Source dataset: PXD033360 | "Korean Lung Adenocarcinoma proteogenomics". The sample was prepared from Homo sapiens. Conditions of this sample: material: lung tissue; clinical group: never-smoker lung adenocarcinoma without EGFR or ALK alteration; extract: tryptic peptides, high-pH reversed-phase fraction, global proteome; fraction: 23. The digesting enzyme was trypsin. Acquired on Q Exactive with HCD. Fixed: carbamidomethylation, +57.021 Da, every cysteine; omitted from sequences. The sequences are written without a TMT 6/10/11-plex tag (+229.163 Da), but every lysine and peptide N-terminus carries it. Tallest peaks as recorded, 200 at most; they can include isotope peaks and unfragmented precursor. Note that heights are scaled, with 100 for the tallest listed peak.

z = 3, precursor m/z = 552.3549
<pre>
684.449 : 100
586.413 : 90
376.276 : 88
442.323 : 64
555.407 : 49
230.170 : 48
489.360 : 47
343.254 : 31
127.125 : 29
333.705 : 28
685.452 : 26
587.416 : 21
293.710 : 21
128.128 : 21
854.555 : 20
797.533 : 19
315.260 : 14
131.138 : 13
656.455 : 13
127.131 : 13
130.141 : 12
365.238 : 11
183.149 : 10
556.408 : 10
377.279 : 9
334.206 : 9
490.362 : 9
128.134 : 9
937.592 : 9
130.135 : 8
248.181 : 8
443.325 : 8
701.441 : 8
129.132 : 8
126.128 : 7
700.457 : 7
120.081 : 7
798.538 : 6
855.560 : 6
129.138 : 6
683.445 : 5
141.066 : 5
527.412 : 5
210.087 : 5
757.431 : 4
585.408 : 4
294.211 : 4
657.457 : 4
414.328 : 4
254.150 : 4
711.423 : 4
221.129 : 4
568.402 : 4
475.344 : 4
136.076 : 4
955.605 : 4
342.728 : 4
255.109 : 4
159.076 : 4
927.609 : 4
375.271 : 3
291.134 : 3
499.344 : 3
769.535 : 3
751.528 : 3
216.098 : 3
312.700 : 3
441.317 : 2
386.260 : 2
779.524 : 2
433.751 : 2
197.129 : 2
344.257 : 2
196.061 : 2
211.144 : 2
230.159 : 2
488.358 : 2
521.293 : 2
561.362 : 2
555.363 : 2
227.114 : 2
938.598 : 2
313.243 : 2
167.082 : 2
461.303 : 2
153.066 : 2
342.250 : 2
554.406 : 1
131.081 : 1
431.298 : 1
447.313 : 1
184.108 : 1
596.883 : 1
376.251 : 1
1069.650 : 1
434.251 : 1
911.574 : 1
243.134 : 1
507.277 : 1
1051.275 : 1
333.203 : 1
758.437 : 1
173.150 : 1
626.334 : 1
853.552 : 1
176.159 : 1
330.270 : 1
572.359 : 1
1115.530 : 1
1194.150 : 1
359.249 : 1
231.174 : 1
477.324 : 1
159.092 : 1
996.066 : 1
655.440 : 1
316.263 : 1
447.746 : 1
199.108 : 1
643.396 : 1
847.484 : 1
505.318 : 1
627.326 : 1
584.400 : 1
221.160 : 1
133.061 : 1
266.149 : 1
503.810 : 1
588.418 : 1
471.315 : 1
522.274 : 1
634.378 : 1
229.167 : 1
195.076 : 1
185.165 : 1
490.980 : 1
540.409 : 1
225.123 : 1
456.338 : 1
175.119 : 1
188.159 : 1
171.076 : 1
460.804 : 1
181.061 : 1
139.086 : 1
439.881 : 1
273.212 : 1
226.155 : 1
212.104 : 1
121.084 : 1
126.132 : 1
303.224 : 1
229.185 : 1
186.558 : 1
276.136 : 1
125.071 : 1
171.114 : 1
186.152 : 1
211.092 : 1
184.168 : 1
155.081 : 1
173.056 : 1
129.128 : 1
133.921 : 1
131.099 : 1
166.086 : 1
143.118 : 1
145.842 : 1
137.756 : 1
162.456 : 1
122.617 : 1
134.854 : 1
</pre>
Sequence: IVIELGTNPLK 0.99
Molecular formula: C71[13C]8H137N15[15N]2O20; Share of listed intensity explained: 80%; Bond coverage: 10 of 10; Protein's organism: Homo sapiens; Precursor neutral mass: 1654.043 Da; Peptide ends: one end was not made by the enzyme; Order not shown by the fragments: none
Fragment annotation: b4 = 684.45; y3 = 586.41; y1 = 376.28; b2 = 442.32; b3 = 555.41; cleaved tag = 230.17; y2 = 489.36; b1 = 343.25; tag reporter = 127.13; b4+i = 685.45; y3+i = 587.42; y3^2 = 293.71; tag reporter = 128.13; b6 = 854.56; b5 = 797.53; a1 = 315.26; tag reporter = 131.14; a4 = 656.46; tag reporter = 127.13; tag reporter = 130.14; internal-PL-CO = 183.15; b3+i = 556.41; y1+i = 377.28; y2+i = 490.36; tag reporter = 128.13; b7-H2O = 937.59; tag reporter = 130.14; b2+i = 443.33; tag reporter = 129.13; tag reporter = 126.13; y4 = 700.46; b5+i = 798.54; b6+i = 855.56; tag reporter = 129.14; internal-GT-H2O = 141.07; a3 = 527.41; y3^2+i = 294.21; a4+i = 657.46; a2 = 414.33; y3-H2O = 568.40; b7 = 955.61; internal-GT = 159.08; a7 = 927.61; a5 = 769.54; internal-TN = 216.10; b5-H2O = 779.52; b1+i = 344.26; internal-PL = 211.14; b7-H2O+i = 938.60; internal-GT-CO = 131.08; internal-NP-CO = 184.11; b8 = 1069.65; internal-IE = 243.13; y1-NH3 = 359.25; cleaved tag+i = 231.17; a1+i = 316.26; y3+2i = 588.42; internal-IE-H2O = 225.12; internal-NP = 212.10; tag reporter = 126.13; internal-LG = 171.11; tag reporter = 129.13; internal-LG-CO = 143.12